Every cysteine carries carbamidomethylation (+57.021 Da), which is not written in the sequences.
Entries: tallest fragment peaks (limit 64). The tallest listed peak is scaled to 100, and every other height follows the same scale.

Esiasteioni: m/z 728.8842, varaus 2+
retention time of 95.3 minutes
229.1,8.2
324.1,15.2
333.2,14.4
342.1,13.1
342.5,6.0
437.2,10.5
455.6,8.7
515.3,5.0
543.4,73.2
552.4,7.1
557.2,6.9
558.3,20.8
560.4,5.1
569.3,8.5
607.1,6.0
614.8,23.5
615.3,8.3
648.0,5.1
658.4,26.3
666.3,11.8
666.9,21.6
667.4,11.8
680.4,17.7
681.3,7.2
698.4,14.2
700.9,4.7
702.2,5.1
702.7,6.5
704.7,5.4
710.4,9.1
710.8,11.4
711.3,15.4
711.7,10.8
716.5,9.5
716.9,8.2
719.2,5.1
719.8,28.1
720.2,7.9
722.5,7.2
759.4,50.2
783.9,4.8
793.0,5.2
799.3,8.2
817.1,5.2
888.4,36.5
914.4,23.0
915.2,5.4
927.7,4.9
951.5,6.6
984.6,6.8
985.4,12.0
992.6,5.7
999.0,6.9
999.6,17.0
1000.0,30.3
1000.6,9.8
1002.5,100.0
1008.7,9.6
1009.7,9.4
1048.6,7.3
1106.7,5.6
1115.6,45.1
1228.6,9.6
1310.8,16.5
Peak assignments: 333.2 y2 +WK, 543.4 y4 +PL, 658.4 y5 +D, 759.4 y6 +T, 888.4 y7 +E, 1002.5 y8 +N, 1115.6 y9 +L, 558.3 y9++, 1228.6 y10 +L, 614.8 y10++, 229.1 b2 +EV, 342.1 b3 +L, 569.3 b5 +LN, 698.4 b6 +E, 799.3 b7 +T, 914.4 b8 +D, 1310.8 b11 +PLW, 984.6 y8-H2O, 324.1 b3-H2O, 437.2 b4-H2O, 552.4 b5-NH3, 680.4 b6-H2O, 1106.7 b10-H2O, 719.8 prec-H2O++
Candidate sequences:
1. EVLLNETDPLWK (99%)
Molecular formula: C67H105N15O21
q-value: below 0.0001
Organism: Prymnesium parvum
Precursor neutral mass: 1455.754 Da

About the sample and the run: organism=Prymnesium parvum. The peptides come from proteins digested with trypsin. Measured on Orbitrap Fusion (CID). Low-resolution MS/MS; allow 0.5 m/z on fragment masses.